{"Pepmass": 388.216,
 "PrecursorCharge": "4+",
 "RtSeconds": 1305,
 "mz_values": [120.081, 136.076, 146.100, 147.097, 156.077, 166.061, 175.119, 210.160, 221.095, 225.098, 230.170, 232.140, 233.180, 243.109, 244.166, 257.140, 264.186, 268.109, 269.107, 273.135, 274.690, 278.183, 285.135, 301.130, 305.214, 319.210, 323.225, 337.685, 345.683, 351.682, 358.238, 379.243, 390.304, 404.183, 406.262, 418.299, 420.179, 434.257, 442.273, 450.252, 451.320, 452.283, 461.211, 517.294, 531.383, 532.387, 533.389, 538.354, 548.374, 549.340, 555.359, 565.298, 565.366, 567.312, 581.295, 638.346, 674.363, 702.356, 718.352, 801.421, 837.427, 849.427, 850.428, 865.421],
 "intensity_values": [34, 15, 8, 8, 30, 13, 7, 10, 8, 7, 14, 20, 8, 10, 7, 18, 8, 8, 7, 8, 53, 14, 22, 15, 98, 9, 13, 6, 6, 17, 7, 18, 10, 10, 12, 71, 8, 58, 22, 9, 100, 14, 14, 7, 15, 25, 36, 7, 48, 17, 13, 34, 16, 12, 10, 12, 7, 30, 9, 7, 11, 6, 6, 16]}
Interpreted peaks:
| m/z | ion |
|---|---|
| 451.320 | y1 +K[TMTpro] |
| 548.374 | y2 +P |
| 274.690 | y2^2 |
| 434.257 | b1 +[TMTpro]-E |
| 581.295 | b2 +M[Oxidation] |
| 718.352 | b3 +H |
| 865.421 | b4 +F |
| 517.294 | b2-64 |
| 801.421 | b4-64 |
| 406.262 | a1 |
| 837.427 | a4 |
| 120.081 | Imm-F |
| 305.214 | tag ion |
What it could be:
  [TMTpro]-EM[Oxidation]HFHPK[TMTpro] (95%)
Modifications: a TMTpro tag on the N-terminus, oxidation on M2 and a TMTpro tag on K7
Chemical formula: C58[13C]14H110N14[15N]4O17S
Bond coverage: 6 of 6
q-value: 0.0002
Measured neutral mass: 1548.835 Da
Order not fixed by the main ion series: none

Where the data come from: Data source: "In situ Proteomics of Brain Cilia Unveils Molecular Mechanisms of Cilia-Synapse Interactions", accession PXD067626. The specimen is from Mus musculus. The sample: extract: streptavidin-enriched biotinylated proteins; fraction: fraction 6. Digested with trypsin. Fragmentation = HCD.